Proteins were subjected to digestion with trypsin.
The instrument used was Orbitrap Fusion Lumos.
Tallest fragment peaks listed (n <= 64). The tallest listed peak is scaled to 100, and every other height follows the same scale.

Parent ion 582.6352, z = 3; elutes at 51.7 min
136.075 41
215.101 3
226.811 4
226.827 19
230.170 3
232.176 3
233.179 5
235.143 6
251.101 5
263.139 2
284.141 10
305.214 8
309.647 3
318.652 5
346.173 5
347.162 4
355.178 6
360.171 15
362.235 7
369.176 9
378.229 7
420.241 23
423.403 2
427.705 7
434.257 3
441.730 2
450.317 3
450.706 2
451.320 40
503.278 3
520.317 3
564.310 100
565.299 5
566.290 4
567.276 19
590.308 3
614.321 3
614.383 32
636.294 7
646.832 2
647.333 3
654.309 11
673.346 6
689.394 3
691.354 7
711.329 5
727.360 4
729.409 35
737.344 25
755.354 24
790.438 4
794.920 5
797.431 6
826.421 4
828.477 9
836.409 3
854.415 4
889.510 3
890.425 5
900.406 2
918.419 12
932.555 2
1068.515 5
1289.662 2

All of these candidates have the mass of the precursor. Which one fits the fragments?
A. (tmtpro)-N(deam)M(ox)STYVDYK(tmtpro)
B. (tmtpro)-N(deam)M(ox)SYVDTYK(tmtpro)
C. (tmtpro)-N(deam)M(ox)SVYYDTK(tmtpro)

(tmtpro)-N(deam)M(ox)STYVDYK(tmtpro), option A. For the b and y ions, the match counts are 10 for A, 6 for B and 5 for C.

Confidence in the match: 0.99
Labelled peaks: 451.32 (y1); 614.38 (y2); 729.41 (y3); 828.48 (y4); 590.31 (y7^2); 420.24 (b1); 567.28 (b2); 654.31 (b3); 755.35 (b4); 918.42 (b5); 503.28 (b2-CH4SO); 636.29 (b3-H2O); 691.35 (b4-CH4SO); 737.34 (b4-H2O); 854.42 (b5-CH4SO); 900.41 (b5-H2O); 1068.52 (b7-CH4SO); 727.36 (a4); 890.43 (a5); 215.10 (int VD); 235.14 (int YV-CO); 263.14 (int YV); 136.08 (imm(Y)); 305.21 (whole tag)